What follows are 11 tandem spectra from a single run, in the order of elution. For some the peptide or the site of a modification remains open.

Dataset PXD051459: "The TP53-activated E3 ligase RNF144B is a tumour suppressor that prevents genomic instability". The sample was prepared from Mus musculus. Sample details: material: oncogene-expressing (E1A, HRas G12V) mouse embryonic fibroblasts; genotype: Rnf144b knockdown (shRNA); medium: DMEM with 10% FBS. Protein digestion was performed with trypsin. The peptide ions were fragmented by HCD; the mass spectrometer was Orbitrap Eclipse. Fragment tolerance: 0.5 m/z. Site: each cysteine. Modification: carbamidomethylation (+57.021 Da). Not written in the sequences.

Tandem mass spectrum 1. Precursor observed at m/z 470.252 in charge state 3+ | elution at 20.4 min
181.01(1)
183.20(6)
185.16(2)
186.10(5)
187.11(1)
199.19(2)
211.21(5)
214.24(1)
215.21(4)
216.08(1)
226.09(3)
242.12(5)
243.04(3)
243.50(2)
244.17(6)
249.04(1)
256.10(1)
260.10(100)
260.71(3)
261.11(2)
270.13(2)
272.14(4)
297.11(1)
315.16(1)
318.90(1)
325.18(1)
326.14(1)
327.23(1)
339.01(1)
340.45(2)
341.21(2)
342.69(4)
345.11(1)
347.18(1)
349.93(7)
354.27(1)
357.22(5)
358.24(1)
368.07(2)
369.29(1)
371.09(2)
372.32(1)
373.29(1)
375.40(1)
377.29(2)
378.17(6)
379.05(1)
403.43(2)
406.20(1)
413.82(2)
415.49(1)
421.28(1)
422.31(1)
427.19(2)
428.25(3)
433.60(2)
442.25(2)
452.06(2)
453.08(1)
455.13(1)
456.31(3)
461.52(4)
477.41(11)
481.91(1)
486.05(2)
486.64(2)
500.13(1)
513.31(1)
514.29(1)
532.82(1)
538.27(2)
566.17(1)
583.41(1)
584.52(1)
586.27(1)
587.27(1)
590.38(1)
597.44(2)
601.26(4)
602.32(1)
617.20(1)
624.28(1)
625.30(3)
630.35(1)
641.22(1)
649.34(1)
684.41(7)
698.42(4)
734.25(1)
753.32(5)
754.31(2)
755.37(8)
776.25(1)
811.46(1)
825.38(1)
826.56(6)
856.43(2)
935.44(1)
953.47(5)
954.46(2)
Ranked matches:
  IENVPTGPN[+0.9840]NKPK: 70%
  IENVPTGPNN[+0.9840]KPK: 30%
Too few site-determining ions to place the modification firmly.
Neutral mass: 1407.734 Da
Matched peaks for the first candidate: y(2) (244.17) | y(5) (601.26) | y(6) (698.42) | y(6)²⁺ (349.93) | y(7) (755.37) | y(7)²⁺ (378.17) | y(9) (953.47) | y(9)²⁺ (477.41) | b(3) (357.22) | b(4) (456.31) | a(2) (215.21) | b(3) isotope (358.24) | y(5) isotope (602.32) | y(9) isotope (954.46)

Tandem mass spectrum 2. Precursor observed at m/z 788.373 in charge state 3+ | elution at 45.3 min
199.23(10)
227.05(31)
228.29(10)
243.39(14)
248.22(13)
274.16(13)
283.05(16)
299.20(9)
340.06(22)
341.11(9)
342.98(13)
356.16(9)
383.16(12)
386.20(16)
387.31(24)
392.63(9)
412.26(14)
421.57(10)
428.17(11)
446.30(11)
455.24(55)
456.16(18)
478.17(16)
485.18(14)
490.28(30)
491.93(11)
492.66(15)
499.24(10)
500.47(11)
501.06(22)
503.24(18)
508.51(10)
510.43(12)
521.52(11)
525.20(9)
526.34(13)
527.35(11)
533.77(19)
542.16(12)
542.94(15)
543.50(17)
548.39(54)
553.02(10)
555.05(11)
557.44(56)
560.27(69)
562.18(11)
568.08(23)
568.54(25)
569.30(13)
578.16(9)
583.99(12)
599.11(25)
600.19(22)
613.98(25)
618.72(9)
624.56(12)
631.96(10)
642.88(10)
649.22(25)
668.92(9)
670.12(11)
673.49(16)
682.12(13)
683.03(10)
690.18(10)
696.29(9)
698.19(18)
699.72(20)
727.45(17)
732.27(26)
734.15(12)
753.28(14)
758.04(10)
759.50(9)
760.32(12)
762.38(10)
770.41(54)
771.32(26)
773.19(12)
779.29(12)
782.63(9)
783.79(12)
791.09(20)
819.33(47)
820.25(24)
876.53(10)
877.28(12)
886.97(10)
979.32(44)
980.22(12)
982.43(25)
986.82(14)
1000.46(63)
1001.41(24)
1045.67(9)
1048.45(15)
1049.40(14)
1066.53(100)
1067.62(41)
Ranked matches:
  MVRPN[+0.9840]QDGTLIASCSNDQTVR: 85%
  something unlisted: 15%
Backbone bonds with an ion: 11 of 20
Neutral mass: 2362.097 Da
Matched peaks: y(2) (274.16) | y(4) (503.24) | y(6) (732.27) | y(7) (819.33) | y(8) (979.32) | y(8)²⁺ (490.28) | y(9) (1066.53) | b(3) (387.31) | b(5) (599.11) | b(9) (1000.46) | b(10)²⁺ (557.44) | b(11)²⁺ (613.98) | b(19)²⁺ (1045.67) | b(9)-H2O (982.43) | b(10)-H2O²⁺ (548.39) | y(7) isotope (820.25) | y(8) isotope (980.22) | b(9) isotope (1001.41) | y(9) isotope (1067.62)

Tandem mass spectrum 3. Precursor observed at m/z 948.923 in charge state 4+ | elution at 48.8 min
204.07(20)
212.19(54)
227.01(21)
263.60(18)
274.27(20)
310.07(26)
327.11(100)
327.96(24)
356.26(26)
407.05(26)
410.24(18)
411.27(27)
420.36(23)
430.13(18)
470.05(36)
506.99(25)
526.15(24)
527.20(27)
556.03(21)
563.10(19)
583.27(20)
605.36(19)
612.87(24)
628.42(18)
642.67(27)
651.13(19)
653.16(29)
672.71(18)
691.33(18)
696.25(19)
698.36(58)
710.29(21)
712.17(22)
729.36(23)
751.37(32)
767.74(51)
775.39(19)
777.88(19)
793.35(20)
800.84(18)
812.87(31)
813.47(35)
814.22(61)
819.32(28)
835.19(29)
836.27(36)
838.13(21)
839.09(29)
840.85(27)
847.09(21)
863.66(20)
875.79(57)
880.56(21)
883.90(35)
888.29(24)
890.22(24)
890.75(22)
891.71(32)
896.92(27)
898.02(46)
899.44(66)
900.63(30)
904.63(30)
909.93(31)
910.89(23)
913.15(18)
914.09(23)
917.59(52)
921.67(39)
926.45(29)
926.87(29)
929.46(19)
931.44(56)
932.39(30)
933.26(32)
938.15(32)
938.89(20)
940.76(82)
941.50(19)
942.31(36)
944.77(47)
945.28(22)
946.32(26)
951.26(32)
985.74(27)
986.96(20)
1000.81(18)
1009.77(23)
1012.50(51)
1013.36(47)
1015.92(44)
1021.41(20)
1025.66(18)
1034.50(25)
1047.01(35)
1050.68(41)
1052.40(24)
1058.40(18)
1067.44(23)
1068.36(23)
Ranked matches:
  PNDPGSAEAVEGSKPEEVGSEQGDSVLDAQDGDDHVR: 90%
Backbone bonds with an ion: 9 of 36
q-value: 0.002
Neutral mass: 3791.663 Da
Matched peaks: y(2) (274.27) | y(3) (411.27) | y(6) (698.36) | y(7) (813.47) | y(8) (941.50) | y(9) (1012.50) | b(2) (212.19) | b(3) (327.11) | b(11) (1067.44) | precursor-H2O⁴⁺ (944.77)

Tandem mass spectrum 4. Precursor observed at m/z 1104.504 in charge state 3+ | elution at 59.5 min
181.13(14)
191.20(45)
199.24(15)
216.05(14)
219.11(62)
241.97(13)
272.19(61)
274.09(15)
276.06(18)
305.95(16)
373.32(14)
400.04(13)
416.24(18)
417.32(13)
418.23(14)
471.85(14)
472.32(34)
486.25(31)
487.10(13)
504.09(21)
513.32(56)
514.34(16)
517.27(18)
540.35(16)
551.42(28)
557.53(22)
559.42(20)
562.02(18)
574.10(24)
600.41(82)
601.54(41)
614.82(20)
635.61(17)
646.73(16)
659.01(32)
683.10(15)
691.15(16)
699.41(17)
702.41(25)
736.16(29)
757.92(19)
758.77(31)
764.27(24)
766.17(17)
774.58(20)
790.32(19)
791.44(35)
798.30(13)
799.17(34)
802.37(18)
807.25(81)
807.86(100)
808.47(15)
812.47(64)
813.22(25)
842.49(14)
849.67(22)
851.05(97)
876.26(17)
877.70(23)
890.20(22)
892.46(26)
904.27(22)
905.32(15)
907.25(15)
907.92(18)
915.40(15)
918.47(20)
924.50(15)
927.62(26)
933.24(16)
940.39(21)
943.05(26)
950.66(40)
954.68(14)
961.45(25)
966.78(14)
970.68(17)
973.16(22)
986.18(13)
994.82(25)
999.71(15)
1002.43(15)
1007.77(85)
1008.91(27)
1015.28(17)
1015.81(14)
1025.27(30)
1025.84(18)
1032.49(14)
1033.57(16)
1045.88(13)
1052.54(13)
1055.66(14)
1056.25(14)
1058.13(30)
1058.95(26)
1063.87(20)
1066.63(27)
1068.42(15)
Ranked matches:
  SMSSEGENSEGSDGGAQSPLSNTSSDLVSPLRK isolated at M+1: 98%
Backbone bonds with an ion: 11 of 32
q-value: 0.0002
Neutral mass: 3310.490 Da (M+1 peak)
Matched peaks: y(3) (416.24) | y(4) (513.32) | y(5) (600.41) | y(6) (699.41) | y(7) (812.47) | y(8) (927.62) | y(12)²⁺ (659.01) | y(16)²⁺ (851.05) | y(18)²⁺ (950.66) | y(20)²⁺ (1007.77) | b(2) (219.11) | a(2) (191.20) | y(23)³⁺ or y(14)²⁺ (758.77) | y(4) isotope (514.34) | y(5) isotope (601.54)

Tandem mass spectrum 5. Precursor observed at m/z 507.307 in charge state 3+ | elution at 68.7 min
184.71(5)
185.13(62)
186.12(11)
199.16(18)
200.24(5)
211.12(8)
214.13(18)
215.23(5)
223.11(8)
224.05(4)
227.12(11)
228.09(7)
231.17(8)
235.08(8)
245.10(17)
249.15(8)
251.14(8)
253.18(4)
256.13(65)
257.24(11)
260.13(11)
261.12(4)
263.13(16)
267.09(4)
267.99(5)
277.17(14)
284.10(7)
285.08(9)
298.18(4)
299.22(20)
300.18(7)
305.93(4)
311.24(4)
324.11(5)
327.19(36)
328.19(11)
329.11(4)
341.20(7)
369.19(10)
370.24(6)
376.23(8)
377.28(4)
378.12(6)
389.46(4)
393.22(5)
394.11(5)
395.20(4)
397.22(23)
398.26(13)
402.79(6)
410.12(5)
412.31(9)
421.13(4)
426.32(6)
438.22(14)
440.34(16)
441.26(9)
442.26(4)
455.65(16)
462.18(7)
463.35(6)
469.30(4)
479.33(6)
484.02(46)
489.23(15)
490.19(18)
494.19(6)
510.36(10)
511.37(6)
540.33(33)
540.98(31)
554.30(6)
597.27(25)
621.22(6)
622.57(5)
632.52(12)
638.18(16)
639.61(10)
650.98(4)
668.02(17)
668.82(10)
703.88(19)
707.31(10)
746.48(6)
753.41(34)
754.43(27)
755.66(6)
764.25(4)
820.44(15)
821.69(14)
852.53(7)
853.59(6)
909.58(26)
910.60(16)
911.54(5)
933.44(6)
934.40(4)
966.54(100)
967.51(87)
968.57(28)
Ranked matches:
  LAAAILGGVDQIHIK isolated at M+1: 90%
Backbone bonds with an ion: 12 of 14
Neutral mass: 1518.899 Da (M+1 peak)
Matched peaks: y(2) (260.13) | y(3) (397.22) | y(3)²⁺ (199.16) | y(4) (510.36) | y(6) (753.41) | y(7) (852.53) | y(8) (909.58) | y(9) (966.54) | y(9)²⁺ (484.02) | y(10)²⁺ (540.33) | y(12)²⁺ (632.52) | y(13)²⁺ (668.02) | y(14)²⁺ (703.88) | b(2) (185.13) | b(3) (256.13) | b(4) (327.19) | b(5) (440.34) | a(4) (299.22) | a(5) (412.31) | y(8) isotope (910.60)

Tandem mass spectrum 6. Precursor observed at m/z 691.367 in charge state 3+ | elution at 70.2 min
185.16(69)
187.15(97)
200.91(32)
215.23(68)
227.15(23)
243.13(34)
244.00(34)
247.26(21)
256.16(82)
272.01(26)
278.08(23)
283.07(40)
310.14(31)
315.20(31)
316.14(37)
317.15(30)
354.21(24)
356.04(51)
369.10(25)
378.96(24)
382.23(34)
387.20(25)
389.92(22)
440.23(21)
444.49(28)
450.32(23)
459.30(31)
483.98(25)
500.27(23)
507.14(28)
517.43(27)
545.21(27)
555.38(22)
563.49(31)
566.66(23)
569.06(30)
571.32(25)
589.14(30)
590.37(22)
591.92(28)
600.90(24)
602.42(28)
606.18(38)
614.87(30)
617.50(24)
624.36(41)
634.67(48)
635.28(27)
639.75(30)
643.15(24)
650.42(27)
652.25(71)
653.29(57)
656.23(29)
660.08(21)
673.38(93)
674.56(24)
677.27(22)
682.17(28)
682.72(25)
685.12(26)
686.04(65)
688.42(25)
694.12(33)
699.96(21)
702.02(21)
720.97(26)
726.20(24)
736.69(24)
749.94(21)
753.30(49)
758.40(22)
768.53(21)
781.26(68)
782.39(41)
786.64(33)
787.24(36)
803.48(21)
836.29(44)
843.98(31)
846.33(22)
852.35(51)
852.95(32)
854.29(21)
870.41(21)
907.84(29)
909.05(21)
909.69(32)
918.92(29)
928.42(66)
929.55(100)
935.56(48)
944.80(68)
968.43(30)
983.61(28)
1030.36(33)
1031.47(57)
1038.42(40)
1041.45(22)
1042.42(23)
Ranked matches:
  AIALMTTAVISTCDHGIVAK: 99%
Backbone bonds with an ion: 10 of 19
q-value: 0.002
Neutral mass: 2071.079 Da
Termini: one end was not made by the enzyme
Matched peaks: y(6) (624.36) | y(11)²⁺ (600.90) | y(12)²⁺ (650.42) | y(13)²⁺ (686.04) | y(14)²⁺ (736.69) | y(15)²⁺ (787.24) | y(16)²⁺ (852.35) | y(18)²⁺ (944.80) | b(2) (185.16) | b(3) (256.16) | b(4) (369.10) | b(5) (500.27) | b(18)²⁺ (928.42)

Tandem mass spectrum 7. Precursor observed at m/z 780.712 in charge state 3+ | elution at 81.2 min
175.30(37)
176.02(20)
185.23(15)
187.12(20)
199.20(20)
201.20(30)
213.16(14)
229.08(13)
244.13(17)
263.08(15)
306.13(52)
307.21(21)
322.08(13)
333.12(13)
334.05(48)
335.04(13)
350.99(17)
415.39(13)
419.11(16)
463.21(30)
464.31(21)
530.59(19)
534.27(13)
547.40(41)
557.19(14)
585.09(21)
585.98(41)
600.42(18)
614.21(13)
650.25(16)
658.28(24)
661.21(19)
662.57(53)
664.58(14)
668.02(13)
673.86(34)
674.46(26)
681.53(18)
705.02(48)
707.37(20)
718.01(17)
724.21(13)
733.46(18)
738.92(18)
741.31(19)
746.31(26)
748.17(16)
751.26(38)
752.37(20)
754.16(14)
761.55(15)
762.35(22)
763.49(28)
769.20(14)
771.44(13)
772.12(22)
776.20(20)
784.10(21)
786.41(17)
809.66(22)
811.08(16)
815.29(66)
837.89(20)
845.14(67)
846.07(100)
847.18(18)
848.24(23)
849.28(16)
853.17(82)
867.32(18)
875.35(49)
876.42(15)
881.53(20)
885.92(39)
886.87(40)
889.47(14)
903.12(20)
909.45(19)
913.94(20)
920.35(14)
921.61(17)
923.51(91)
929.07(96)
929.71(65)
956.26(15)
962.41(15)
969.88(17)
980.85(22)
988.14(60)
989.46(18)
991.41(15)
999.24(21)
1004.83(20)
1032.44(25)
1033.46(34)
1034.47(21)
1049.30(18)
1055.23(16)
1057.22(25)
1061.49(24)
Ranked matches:
  DYPGTM[+15.9949]AGRFGSRDALDLGAPR isolated at M+1: 95%
Backbone bonds with an ion: 6 of 21
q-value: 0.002
Neutral mass: 2339.114 Da (M+1 peak)
Matched peaks: y(1) (175.30) | y(7) (741.31) | y(11)²⁺ (585.98) | b(5) (534.27) | b(17)²⁺ (913.94) | b(19)²⁺ (999.24)

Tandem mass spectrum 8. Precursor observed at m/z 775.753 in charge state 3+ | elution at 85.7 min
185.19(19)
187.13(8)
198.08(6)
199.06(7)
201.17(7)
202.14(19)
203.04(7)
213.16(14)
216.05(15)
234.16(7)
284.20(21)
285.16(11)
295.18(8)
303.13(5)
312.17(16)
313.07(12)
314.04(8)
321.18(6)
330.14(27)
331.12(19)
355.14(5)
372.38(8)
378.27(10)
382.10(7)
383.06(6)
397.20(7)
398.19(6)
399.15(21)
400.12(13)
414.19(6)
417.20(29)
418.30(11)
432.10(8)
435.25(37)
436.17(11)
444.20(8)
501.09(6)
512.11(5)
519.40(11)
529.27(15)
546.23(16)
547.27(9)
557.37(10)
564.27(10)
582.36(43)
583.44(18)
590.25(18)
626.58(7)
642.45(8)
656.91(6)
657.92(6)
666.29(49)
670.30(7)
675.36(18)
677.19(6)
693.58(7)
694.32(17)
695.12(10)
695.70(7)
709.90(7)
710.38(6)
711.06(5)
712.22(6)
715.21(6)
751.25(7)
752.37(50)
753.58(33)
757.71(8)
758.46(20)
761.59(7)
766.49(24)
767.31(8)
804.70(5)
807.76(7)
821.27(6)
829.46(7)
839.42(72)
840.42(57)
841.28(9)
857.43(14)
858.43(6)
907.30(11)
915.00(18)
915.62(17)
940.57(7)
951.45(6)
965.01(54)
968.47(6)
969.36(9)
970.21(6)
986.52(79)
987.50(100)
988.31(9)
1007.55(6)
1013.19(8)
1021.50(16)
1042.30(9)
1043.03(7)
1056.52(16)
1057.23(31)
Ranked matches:
  LVAIVDVIDQNRALVDGPCTR isolated at M+1: 90%
Backbone bonds with an ion: 8 of 20
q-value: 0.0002
Neutral mass: 2324.237 Da (M+1 peak)
Matched peaks: y(5) (590.25) | y(12)²⁺ (694.32) | y(15)²⁺ (857.43) | y(16)²⁺ (915.00) | y(18)²⁺ (1021.50) | y(19)²⁺ (1056.52) | b(2) (213.16) | b(3) (284.20) | b(4) (397.20) | b(7) (710.38) | a(2) (185.19)

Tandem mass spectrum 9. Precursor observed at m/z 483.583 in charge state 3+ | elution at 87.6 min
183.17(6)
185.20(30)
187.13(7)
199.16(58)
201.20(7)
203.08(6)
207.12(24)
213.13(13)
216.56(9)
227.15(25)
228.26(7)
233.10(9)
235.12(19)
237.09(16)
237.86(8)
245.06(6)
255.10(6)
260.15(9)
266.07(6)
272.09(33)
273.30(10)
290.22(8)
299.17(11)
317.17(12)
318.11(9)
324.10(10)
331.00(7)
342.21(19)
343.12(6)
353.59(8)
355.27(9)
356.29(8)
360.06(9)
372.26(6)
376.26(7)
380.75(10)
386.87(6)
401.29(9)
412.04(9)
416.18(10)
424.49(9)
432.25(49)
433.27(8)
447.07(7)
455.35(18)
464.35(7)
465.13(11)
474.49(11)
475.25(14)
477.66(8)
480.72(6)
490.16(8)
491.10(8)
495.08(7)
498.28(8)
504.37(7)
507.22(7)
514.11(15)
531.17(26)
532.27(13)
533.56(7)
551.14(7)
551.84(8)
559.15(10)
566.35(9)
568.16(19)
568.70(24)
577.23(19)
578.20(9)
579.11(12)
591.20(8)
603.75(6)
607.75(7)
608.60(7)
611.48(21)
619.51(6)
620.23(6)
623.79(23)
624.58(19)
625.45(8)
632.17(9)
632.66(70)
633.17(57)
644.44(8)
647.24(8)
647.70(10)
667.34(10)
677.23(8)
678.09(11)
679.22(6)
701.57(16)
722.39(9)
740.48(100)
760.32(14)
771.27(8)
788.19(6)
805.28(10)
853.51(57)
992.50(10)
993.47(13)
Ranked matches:
  NAKALACSSLQER isolated at M+1: 35%
  MVEFLQGIVPCR: 30%
  something unlisted: 35%
The fragments do not clearly separate these candidates.
Neutral mass: 1447.727 Da (M+1 peak)
Matched peaks for the first candidate: y(3) (432.25) | y(5) (632.66) | y(12)²⁺ (667.34) | b(5) (498.28) | y(3) isotope (433.27)

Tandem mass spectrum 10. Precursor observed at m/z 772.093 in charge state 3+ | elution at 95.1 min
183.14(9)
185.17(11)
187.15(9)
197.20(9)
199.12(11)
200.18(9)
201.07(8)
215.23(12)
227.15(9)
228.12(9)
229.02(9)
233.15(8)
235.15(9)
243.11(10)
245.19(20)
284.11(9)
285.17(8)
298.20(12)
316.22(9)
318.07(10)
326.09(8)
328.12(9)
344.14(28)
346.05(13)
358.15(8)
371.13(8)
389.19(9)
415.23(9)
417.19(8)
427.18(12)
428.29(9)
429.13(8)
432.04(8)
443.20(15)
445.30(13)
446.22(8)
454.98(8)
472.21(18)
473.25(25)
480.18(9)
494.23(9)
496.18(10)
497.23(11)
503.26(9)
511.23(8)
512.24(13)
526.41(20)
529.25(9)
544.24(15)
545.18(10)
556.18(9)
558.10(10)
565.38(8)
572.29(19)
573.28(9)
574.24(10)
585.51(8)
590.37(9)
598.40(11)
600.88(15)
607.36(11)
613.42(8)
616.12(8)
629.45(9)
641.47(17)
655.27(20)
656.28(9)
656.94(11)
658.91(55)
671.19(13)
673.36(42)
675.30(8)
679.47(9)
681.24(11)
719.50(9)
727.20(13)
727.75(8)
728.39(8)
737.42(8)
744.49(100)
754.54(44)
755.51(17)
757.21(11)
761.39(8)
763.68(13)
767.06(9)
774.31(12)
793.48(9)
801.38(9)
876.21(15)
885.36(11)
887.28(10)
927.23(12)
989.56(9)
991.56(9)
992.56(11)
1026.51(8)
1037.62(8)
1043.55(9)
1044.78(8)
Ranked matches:
  LTEVLDQGGARTGPVCLTLLSL isolated at M+1: 40%
  SPLATPTGGPLPGPGGSLVPKSPAR isolated at M+3: 20%
  something unlisted: 40%
The fragments do not clearly separate these candidates.
Neutral mass: 2313.257 Da (M+1 peak)
Matched peaks for the first candidate: y(4) (445.30) | b(2) (215.23) | b(3) (344.14) | b(4) (443.20) | b(5) (556.18) | b(6) (671.19) | b(19)²⁺ (991.56) | b(3)-H2O (326.09) | a(2) (187.15) | a(3) (316.22)

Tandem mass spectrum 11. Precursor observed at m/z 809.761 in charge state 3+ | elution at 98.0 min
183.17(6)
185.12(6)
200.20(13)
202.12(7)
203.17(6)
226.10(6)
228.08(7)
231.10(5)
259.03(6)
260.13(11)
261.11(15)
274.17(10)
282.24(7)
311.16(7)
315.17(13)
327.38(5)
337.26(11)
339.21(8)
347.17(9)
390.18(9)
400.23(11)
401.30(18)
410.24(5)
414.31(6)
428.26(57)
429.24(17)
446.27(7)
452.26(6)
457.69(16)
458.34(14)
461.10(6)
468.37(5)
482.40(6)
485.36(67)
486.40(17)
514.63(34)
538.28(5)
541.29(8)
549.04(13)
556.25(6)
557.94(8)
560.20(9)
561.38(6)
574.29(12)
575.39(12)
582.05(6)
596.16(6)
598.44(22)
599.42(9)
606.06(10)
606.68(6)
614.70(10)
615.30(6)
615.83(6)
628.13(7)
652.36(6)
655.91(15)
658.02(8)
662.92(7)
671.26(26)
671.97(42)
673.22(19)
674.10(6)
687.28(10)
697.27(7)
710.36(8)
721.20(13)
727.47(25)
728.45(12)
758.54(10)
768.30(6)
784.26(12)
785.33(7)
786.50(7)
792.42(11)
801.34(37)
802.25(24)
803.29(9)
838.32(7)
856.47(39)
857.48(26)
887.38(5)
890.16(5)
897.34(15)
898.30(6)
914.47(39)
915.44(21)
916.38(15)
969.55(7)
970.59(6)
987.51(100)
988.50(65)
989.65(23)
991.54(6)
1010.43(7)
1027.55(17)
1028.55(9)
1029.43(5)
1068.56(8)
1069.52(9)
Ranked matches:
  LCGNEVQILSNLVMEELGPALK: 99%
Backbone bonds with an ion: 14 of 21
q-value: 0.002
Neutral mass: 2426.261 Da
Termini: one end was not made by the enzyme
Matched peaks: y(2) (260.13) | y(4) (428.26) | y(5) (485.36) | y(6) (598.44) | y(7) (727.47) | y(8) (856.47) | y(9) (987.51) | b(2) (274.17) | b(5) (574.29) | b(6) (673.22) | b(7) (801.34) | b(8) (914.47) | b(9) (1027.55) | b(12)²⁺ (671.26) | b(13)²⁺ (721.20) | y(4)-H2O (410.24) | y(9)-H2O (969.55) | b(5)-H2O (556.25) | y(10)-H2O or y(20)-H2O²⁺ (1068.56) | y(4) isotope (429.24) | y(5) isotope (486.40) | y(6) isotope (599.42) | b(6) isotope (674.10) | y(7) isotope (728.45) | b(7) isotope (802.25) | y(8) isotope (857.48) | y(9) isotope (988.50) | b(9) isotope (1028.55)